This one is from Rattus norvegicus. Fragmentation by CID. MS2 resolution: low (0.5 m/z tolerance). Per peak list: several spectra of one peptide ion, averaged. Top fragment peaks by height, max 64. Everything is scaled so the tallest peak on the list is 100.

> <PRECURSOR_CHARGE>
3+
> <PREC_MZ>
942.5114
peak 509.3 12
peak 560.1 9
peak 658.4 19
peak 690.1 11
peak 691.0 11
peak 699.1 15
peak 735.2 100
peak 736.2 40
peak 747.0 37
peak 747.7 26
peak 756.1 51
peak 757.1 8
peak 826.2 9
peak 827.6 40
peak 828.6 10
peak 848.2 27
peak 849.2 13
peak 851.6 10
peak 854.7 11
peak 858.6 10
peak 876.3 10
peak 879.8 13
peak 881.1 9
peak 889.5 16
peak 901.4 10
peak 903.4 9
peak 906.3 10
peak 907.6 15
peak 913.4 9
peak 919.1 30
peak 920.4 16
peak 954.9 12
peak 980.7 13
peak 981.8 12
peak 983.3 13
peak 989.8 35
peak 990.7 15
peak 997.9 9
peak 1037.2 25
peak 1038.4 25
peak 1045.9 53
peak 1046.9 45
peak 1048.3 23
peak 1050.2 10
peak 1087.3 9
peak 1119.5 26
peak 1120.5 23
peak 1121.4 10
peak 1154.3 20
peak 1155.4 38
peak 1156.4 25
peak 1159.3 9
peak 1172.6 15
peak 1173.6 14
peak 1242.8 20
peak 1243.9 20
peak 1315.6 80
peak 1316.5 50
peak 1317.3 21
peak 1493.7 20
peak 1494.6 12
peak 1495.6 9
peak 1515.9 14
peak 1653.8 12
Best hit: QPTLHGPTPATAPQLPVAEALPEPAPPK (90%)
Mods: none
Chemical formula: C129H205N33O38
Calculated mass: 2824.5123 Da
Intensity explained: 62%
Cleavages seen: 11 of 27
Species: Rattus norvegicus
Marked peaks:
  735.2 y7
  1315.6 y13
  1045.9 b21(2+)
  756.1 b15(2+)
  1316.5 y13 13C
  736.2 y7 13C
  827.6 y16(2+)
  1155.4 b12-NH3
  989.8 b20(2+)
  919.1 y9
  848.2 y8
  1119.5 y11
  1156.4 b12-NH3 13C
  1048.3 y10
  1120.5 y11 13C
  1154.3 b12-H2O
  658.4 y13(2+)
  889.5 b18(2+)
  1172.6 b12
  699.1 b14(2+)
  1173.6 b12 13C
  849.2 y8 13C
  983.3 b10-NH3
  509.3 y5
  1653.8 y16
  901.4 y9-H2O or a9
  560.1 b5-NH3 or y11(2+)
  1159.3 b23(2+)
  997.9 y20(2+)
  913.4 y18(2+)